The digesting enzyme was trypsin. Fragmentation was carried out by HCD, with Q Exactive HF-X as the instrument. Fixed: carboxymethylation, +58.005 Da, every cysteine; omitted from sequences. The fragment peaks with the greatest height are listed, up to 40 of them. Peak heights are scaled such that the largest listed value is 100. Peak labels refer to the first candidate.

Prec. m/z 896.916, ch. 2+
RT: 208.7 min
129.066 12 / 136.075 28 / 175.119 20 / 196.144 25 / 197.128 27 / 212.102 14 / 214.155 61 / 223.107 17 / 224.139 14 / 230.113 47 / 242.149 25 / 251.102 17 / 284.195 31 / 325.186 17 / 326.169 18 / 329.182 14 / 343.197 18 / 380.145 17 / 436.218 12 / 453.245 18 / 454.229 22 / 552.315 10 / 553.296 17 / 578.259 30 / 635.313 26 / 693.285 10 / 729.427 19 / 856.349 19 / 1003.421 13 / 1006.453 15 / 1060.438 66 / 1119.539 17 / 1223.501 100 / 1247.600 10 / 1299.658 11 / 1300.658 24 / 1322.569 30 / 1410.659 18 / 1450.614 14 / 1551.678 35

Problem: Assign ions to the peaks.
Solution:
mz,ion
175.119,y1
578.259,y4
693.285,y5
856.349,y6
1003.421,y7
1060.438,y8
1223.501,y9
1322.569,y10
1551.678,y12
242.149,b2
343.197,b3
224.139,b2-H2O
325.186,b3-H2O
326.169,b3-NH3
453.245,b4-H2O
454.229,b4-NH3
552.315,b5-H2O
553.296,b5-NH3
214.155,a2
212.102,int(TQ-H2O)
230.113,int(TQ)
329.182,int(TQV)
136.075,immonium Y

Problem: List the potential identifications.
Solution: QITQVYGFYDECLR (confidence 99%)